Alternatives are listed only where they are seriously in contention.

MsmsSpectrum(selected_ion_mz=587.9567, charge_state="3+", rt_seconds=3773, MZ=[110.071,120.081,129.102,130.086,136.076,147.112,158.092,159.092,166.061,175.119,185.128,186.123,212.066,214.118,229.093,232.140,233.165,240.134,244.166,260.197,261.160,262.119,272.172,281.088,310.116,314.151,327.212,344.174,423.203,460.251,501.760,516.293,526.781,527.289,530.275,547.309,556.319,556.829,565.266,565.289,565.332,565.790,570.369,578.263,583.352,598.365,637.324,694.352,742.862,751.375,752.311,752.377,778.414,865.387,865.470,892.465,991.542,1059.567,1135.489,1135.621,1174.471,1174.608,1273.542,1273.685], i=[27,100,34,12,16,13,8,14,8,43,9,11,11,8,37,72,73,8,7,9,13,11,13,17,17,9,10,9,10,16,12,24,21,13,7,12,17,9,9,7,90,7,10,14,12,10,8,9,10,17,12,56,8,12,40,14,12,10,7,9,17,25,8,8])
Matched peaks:
175.119,y1 +R
232.140,y2 +G
460.251,y4 +LD
501.760,y8^2
261.160,b2 +LF
158.092,y1-NH3
233.165,a2
310.116,internal DGH
110.071,immonium H
120.081,immonium F
136.076,immonium Y
Possible identities:
1) LFNNVDGHLYELDGR [99%]
Calculated mass: 1760.8482 Da | Explained intensity: 33% | Backbone bonds with an ion: 5 of 14 | Precursor neutral mass: 1760.848 Da | Stretches of unproven order: L1-F2, N3-G7, H8-E11, L12-D13

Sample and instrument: The sample was sourced from Homo sapiens. Fragmentation: HCD.